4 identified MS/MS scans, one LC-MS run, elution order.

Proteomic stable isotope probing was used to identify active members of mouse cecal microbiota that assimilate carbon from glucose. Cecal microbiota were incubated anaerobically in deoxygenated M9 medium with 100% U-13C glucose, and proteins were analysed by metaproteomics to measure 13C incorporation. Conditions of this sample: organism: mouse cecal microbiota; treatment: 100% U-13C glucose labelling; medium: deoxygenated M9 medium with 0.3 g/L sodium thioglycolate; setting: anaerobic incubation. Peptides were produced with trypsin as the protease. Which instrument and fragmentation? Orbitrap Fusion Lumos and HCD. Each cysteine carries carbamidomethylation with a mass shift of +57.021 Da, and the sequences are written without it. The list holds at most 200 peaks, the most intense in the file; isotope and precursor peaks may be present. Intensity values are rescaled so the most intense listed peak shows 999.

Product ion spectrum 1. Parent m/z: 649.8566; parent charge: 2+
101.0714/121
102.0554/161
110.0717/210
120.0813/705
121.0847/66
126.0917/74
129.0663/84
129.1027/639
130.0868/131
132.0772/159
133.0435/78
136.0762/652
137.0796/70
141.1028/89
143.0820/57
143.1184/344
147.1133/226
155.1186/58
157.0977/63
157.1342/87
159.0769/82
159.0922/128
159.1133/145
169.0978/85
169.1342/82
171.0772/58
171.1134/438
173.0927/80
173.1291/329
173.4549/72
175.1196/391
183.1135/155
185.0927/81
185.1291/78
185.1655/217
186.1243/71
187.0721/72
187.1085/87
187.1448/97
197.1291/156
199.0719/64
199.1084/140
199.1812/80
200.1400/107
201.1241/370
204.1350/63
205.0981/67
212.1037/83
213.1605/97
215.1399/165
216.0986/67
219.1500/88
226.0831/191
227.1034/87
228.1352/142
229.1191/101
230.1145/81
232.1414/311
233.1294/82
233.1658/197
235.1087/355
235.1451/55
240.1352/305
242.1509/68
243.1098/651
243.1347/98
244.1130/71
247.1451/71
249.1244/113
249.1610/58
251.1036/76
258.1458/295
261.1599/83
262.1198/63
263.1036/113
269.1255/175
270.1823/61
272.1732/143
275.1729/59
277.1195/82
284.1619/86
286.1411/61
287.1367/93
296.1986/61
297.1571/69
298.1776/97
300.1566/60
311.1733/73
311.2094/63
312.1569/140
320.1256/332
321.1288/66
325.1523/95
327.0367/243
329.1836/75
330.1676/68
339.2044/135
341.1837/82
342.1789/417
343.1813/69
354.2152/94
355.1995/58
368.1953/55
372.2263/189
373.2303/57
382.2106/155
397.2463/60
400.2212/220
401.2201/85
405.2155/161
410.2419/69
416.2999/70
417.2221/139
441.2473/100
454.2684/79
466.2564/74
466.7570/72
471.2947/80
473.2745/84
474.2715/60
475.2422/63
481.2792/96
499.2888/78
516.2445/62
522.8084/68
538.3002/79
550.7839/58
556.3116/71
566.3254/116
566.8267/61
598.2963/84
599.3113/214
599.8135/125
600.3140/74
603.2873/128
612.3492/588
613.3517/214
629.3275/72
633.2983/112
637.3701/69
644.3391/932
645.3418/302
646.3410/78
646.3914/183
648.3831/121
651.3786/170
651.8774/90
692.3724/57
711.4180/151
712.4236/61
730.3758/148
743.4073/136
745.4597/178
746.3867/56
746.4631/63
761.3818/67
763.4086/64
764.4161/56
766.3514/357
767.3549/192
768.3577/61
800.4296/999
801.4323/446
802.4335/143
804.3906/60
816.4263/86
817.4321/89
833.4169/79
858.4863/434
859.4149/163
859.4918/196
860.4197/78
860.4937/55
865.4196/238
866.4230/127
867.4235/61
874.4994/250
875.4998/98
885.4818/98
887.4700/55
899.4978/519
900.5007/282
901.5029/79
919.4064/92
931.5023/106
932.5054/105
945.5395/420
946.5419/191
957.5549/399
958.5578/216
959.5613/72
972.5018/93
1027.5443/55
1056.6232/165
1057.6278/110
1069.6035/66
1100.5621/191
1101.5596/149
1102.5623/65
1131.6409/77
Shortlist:
#1 GATGLVGVPVTDGR | 99%
Chemical formula: C55H95N17O19 | Share of listed intensity explained: 25% | Neutral mass: 1297.699 Da | Residues whose order the peaks leave open: G1-A2, P9-D12
Explained peaks: 175.1196 y1 | 232.1414 y2 | 644.3391 y6 | 743.4073 y7 | 800.4296 y8 | 899.4978 y9 | 1069.6035 y11 | 129.0663 b2 | 230.1145 b3 | 287.1367 b4 | 400.2212 b5 | 499.2888 b6 | 556.3116 b7 | 441.2473 y9-H2O(2+) | 612.3492 y13-H2O(2+) | 212.1037 b3-H2O | 269.1255 b4-H2O | 382.2106 b5-H2O | 481.2792 b6-H2O | 538.3002 b7-H2O | 637.3701 b8-H2O | 101.0714 a2 | 372.2263 a5 | 471.2947 a6 | 270.1823 internal-GLV | 296.1986 internal-VPV | 298.1776 internal-PVT | 397.2463 internal-VPVT | 373.2303 a5 M+1 | 645.3418 y6 M+1 | 646.3410 y6 M+2 | 801.4323 y8 M+1 | 802.4335 y8 M+2 | 900.5007 y9 M+1 | 901.5029 y9 M+2

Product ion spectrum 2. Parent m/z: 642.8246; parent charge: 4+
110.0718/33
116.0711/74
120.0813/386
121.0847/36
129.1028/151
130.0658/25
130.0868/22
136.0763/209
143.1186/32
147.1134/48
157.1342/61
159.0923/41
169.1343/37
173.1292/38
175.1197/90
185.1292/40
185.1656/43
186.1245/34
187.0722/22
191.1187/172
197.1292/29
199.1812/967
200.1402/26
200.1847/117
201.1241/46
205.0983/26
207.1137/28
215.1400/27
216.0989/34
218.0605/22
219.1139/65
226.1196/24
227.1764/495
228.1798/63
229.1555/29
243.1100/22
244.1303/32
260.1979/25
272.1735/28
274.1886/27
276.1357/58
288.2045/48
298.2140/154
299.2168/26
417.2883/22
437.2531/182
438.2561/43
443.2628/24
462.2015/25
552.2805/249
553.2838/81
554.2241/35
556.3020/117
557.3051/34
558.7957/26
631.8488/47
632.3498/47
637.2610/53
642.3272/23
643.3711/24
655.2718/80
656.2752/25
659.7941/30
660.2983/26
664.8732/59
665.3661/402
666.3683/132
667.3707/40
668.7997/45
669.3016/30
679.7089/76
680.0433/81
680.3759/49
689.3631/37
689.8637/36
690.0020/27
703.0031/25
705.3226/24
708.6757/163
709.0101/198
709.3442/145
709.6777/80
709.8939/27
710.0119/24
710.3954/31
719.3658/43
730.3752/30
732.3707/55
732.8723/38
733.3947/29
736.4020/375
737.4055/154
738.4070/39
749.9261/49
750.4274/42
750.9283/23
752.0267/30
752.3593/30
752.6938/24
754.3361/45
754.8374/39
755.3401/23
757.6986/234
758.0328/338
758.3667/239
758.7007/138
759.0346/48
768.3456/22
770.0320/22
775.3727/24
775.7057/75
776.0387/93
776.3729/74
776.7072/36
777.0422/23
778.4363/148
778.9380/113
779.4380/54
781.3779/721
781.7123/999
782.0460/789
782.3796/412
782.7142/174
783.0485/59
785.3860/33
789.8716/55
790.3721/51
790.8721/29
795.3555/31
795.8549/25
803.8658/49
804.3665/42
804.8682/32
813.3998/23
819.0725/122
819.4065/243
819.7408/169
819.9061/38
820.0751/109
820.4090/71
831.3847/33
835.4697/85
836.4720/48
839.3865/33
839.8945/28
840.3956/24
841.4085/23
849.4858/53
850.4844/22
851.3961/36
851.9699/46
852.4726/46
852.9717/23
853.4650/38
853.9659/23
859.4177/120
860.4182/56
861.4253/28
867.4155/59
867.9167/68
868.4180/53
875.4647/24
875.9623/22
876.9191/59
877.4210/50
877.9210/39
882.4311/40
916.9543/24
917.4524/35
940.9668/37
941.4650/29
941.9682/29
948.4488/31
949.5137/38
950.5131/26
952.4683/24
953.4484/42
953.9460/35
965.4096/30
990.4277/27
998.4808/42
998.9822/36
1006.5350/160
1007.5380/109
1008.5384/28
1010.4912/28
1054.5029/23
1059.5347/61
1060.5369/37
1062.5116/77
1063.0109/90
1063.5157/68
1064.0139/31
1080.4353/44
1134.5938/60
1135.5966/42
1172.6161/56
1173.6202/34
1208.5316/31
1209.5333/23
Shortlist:
#1 LLAFGADKDMEDKQGNVALDYVR | 99%
Chemical formula: C112H178N30O37S | Share of listed intensity explained: 68% | Neutral mass: 2567.269 Da | Residues whose order the peaks leave open: G5-A6, M10-E11
Explained peaks: 175.1197 y1 | 274.1886 y2 | 437.2531 y3 | 552.2805 y4 | 665.3661 y5 | 736.4020 y6 | 835.4697 y7 | 949.5137 y8 | 1006.5350 y9 | 1134.5938 y10 | 631.8488 y11(2+) | 689.3631 y12(2+) | 819.4065 y14(2+) | 876.9191 y15(2+) | 940.9668 y16(2+) | 998.4808 y17(2+) | 1062.5116 y19(2+) | 708.6757 y19(3+) | 757.6986 y20(3+) | 781.3779 y21(3+) | 819.0725 y22(3+) | 227.1764 b2 | 298.2140 b3 | 867.4155 b16(2+) | 916.9543 b17(2+) | 952.4683 b18(2+) | 558.7957 y10-H2O(2+) | 867.9167 y15-H2O(2+) | 199.1812 a2 | 157.1342 internal-LA-CO | 185.1292 internal-LA | 187.0722 internal-AD | 191.1187 internal-AF-CO | 205.0983 internal-FG | 219.1139 internal-AF | 244.1303 internal-DK | 276.1357 internal-AFG | 120.0813 F immonium | 136.0763 Y immonium | 121.0847 F immonium M+1 | 200.1847 a2 M+1 | 228.1798 b2 M+1 | 299.2168 b3 M+1 | 438.2561 y3 M+1 | 553.2838 y4 M+1 | 632.3498 y11(2+) M+1 | 666.3683 y5 M+1 | 667.3707 y5 M+2 | 689.8637 y12(2+) M+1 | 709.0101 y19(3+) M+1 | 709.3442 y19(3+) M+2 | 709.6777 y19(3+) M+3 | 737.4055 y6 M+1 | 738.4070 y6 M+2 | 758.0328 y20(3+) M+1 | 758.3667 y20(3+) M+2 | 758.7007 y20(3+) M+3 | 781.7123 y21(3+) M+1 | 782.0460 y21(3+) M+2 | 782.3796 y21(3+) M+3 | 819.9061 y14(2+) M+1 | 820.4090 y14(2+) M+2 | 836.4720 y7 M+1 | 868.4180 y15-H2O(2+) M+1 | 877.4210 y15(2+) M+1 | 877.9210 y15(2+) M+2 | 917.4524 b17(2+) M+1 | 941.4650 y16(2+) M+1 | 941.9682 y16(2+) M+2 | 950.5131 y8 M+1 | 998.9822 y17(2+) M+1 | 1007.5380 y9 M+1 | 1008.5384 y9 M+2 | 1063.0109 y19(2+) M+1 | 1063.5157 y19(2+) M+2 | 1064.0139 y19(2+) M+3 | 1135.5966 y10 M+1

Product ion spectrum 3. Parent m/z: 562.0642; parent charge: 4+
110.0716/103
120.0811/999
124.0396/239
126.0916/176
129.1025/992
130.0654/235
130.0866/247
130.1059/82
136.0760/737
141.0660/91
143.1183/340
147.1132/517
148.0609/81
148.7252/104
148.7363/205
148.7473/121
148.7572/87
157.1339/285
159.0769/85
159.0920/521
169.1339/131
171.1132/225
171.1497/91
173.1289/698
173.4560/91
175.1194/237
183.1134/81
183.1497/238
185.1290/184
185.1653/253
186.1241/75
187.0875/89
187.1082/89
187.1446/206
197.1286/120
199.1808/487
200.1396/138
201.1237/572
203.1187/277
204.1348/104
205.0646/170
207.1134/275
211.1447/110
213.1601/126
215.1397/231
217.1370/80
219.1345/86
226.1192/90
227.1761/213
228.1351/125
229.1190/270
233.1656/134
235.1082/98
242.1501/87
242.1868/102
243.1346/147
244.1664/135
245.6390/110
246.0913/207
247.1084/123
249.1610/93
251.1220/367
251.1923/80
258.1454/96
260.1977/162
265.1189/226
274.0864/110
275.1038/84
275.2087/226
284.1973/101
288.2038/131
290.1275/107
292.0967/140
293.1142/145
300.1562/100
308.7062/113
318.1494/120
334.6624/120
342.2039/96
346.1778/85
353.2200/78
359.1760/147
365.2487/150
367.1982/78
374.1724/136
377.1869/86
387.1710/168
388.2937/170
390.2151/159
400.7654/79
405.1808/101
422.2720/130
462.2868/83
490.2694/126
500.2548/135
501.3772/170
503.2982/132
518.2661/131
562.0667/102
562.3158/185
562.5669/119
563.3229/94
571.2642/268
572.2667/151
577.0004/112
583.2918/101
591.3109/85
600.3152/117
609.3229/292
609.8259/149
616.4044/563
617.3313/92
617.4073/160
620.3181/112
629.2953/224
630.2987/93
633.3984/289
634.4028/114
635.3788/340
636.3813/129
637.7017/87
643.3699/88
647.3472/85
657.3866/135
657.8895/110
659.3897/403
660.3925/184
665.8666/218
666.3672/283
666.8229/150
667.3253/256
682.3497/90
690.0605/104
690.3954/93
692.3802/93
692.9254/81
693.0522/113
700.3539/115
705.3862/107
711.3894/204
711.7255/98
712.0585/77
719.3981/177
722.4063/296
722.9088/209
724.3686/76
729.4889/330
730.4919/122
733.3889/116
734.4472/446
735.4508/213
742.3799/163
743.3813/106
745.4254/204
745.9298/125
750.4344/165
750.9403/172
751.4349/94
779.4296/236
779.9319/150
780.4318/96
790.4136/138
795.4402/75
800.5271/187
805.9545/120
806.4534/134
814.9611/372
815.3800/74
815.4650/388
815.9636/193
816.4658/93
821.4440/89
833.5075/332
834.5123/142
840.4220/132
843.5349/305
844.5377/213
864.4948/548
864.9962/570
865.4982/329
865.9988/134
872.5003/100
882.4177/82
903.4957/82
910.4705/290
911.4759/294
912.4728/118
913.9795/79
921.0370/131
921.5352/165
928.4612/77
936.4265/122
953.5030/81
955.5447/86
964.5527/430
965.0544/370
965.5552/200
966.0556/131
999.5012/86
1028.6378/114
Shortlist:
#1 IGM[Oxidation]SIVEDDKLDLALDIIKK | 99%
Chemical formula: C99H173N23O33S | Share of listed intensity explained: 33% | Neutral mass: 2244.228 Da | Residues whose order the peaks leave open: D9-L11
Explained peaks: 147.1132 y1 | 275.2087 y2 | 388.2937 y3 | 501.3772 y4 | 251.1923 y4(2+) | 616.4044 y5 | 308.7062 y5(2+) | 729.4889 y6 | 365.2487 y6(2+) | 800.5271 y7 | 400.7654 y7(2+) | 1028.6378 y9 | 692.9254 y12(2+) | 462.2868 y12(3+) | 750.4344 y13(2+) | 814.9611 y14(2+) | 864.4948 y15(2+) | 921.0370 y16(2+) | 964.5527 y17(2+) | 643.3699 y17(3+) | 692.3802 y18(3+) | 711.3894 y19(3+) | 171.1132 b2 | 318.1494 b3 | 405.1808 b4 | 518.2661 b5 | 617.3313 b6 | 666.8229 b12(2+) | 129.1025 y1-H2O | 130.0866 y1-NH3 | 805.9545 y14-H2O(2+) | 806.4534 y14-NH3(2+) | 955.5447 y17-H2O(2+) | 387.1710 b4-H2O | 500.2548 b5-H2O | 143.1183 a2 | 377.1869 a4 | 490.2694 a5 | 562.0667 p(4+) | 274.0864 internal-GM[Oxidation]S-H2O | 292.0967 internal-GM[Oxidation]S | 300.1562 internal-DLA | 342.2039 internal-IVE | 130.1059 y1-H2O M+1 | 562.3158 p(4+) M+1 | 562.5669 p(4+) M+2 | 617.4073 y5 M+1 | 711.7255 y19(3+) M+1 | 712.0585 y19(3+) M+2 | 730.4919 y6 M+1 | 750.9403 y13(2+) M+1 | 815.4650 y14(2+) M+1 | 815.9636 y14(2+) M+2 | 816.4658 y14(2+) M+3 | 864.9962 y15(2+) M+1 | 865.4982 y15(2+) M+2 | 865.9988 y15(2+) M+3 | 921.5352 y16(2+) M+1 | 965.0544 y17(2+) M+1 | 965.5552 y17(2+) M+2 | 966.0556 y17(2+) M+3

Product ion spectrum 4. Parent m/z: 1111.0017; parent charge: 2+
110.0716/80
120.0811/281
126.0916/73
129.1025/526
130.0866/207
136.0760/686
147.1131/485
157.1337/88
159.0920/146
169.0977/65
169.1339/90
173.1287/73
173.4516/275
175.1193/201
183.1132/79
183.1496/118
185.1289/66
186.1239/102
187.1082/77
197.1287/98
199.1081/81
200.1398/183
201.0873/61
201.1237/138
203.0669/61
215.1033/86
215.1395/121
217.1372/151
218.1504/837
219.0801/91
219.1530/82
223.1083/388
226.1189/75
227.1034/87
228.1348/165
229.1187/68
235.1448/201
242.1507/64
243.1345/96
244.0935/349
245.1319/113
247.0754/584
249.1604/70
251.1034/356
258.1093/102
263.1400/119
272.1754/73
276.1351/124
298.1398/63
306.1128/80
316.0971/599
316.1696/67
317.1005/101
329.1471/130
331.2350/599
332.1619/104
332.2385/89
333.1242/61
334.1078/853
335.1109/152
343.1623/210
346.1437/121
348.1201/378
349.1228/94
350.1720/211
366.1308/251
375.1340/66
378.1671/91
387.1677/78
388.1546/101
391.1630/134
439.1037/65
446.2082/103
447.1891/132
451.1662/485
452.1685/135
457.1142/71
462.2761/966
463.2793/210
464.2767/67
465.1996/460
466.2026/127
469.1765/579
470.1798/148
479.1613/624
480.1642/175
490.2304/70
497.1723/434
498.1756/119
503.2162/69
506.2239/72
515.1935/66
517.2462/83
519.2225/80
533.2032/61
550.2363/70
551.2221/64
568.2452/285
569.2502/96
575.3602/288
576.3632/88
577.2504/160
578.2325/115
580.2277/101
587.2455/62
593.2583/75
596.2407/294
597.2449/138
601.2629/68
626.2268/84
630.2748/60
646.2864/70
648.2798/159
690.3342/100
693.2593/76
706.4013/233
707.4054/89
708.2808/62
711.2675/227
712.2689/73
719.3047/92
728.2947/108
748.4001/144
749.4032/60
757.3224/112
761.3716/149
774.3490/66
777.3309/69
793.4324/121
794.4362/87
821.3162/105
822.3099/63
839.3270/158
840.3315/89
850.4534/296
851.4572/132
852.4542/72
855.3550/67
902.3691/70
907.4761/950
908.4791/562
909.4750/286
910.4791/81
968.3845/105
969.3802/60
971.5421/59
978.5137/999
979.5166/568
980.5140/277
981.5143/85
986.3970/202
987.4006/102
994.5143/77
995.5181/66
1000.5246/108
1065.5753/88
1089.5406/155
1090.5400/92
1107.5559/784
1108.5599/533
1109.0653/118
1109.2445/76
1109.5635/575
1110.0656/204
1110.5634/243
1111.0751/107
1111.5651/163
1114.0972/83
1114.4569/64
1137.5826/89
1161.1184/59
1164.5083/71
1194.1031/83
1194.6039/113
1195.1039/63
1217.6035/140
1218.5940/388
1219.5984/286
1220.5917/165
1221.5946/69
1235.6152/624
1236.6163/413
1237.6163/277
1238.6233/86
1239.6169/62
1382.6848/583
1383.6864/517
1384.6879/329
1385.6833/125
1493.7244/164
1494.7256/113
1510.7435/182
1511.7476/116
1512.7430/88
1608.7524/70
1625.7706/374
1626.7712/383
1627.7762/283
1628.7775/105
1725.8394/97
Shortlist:
#1 MDSYVDQFQEAGGSMIMIAK | 99%
Chemical formula: C95H149N23O32S3 | Share of listed intensity explained: 79% | Neutral mass: 2219.989 Da | Residues whose order the peaks leave open: M1-D2
Explained peaks: 147.1131 y1 | 218.1504 y2 | 331.2350 y3 | 462.2761 y4 | 575.3602 y5 | 706.4013 y6 | 793.4324 y7 | 850.4534 y8 | 907.4761 y9 | 978.5137 y10 | 1107.5559 y11 | 1235.6152 y12 | 1382.6848 y13 | 1510.7435 y14 | 1625.7706 y15 | 247.0754 b2 | 334.1078 b3 | 497.1723 b4 | 596.2407 b5 | 711.2675 b6 | 839.3270 b7 | 986.3970 b8 | 1114.4569 b9 | 129.1025 y1-H2O | 130.0866 y1-NH3 | 200.1398 y2-H2O | 201.1237 y2-NH3 | 1089.5406 y11-H2O | 1217.6035 y12-H2O | 1218.5940 y12-NH3 | 1493.7244 y14-NH3 | 1608.7524 y15-NH3 | 316.0971 b3-H2O | 479.1613 b4-H2O | 578.2325 b5-H2O | 693.2593 b6-H2O | 821.3162 b7-H2O | 968.3845 b8-H2O | 219.0801 a2 | 306.1128 a3 | 469.1765 a4 | 568.2452 a5 | 157.1337 internal-IA-CO | 185.1289 internal-IA | 187.1082 internal-VD-CO | 201.0873 internal-EA | 203.0669 internal-DS | 215.1033 internal-VD | 217.1372 internal-MI-CO | 223.1083 internal-SY-CO | 235.1448 internal-YV-CO | 244.0935 internal-DQ | 245.1319 internal-MI | 251.1034 internal-SY | 258.1093 internal-QE | 263.1400 internal-YV | 276.1351 internal-QF | 316.1696 internal-MIA | 329.1471 internal-QEA | 332.1619 internal-SMI | 333.1242 internal-GGSM | 343.1623 internal-VDQ | 348.1201 internal-DSY-H2O | 350.1720 internal-SYV | 366.1308 internal-DSY | 378.1671 internal-YVD | 391.1630 internal-DQF | 465.1996 internal-DSYV | 490.2304 internal-VDQF | 506.2239 internal-YVDQ | 519.2225 internal-DQFQ | 120.0811 F immonium | 136.0760 Y immonium | 219.1530 y2 M+1 | 317.1005 b3-H2O M+1 | 332.2385 y3 M+1 | 335.1109 b3 M+1 | 349.1228 internal-DSY-H2O M+1 | 463.2793 y4 M+1 | 466.2026 internal-DSYV M+1 | 470.1798 a4 M+1 | 480.1642 b4-H2O M+1 | 498.1756 b4 M+1 | 569.2502 a5 M+1 | 576.3632 y5 M+1 | 597.2449 b5 M+1 | 707.4054 y6 M+1 | 712.2689 b6 M+1 | 794.4362 y7 M+1 | 840.3315 b7 M+1 | 851.4572 y8 M+1 | 852.4542 y8 M+2 | 908.4791 y9 M+1 | 909.4750 y9 M+2 | 910.4791 y9 M+3 | 969.3802 b8-H2O M+1 | 979.5166 y10 M+1 | 980.5140 y10 M+2 | 981.5143 y10 M+3 | 987.4006 b8 M+1 | 1090.5400 y11-H2O M+1 | 1108.5599 y11 M+1 | 1109.5635 y11 M+2 | 1110.5634 y11 M+3 | 1219.5984 y12-NH3 M+1 | 1220.5917 y12-NH3 M+2 | 1221.5946 y12-NH3 M+3 | 1236.6163 y12 M+1 | 1237.6163 y12 M+2 | 1238.6233 y12 M+3 | 1383.6864 y13 M+1 | 1384.6879 y13 M+2 | 1385.6833 y13 M+3 | 1494.7256 y14-NH3 M+1 | 1511.7476 y14 M+1 | 1512.7430 y14 M+2 | 1626.7712 y15 M+1 | 1627.7762 y15 M+2 | 1628.7775 y15 M+3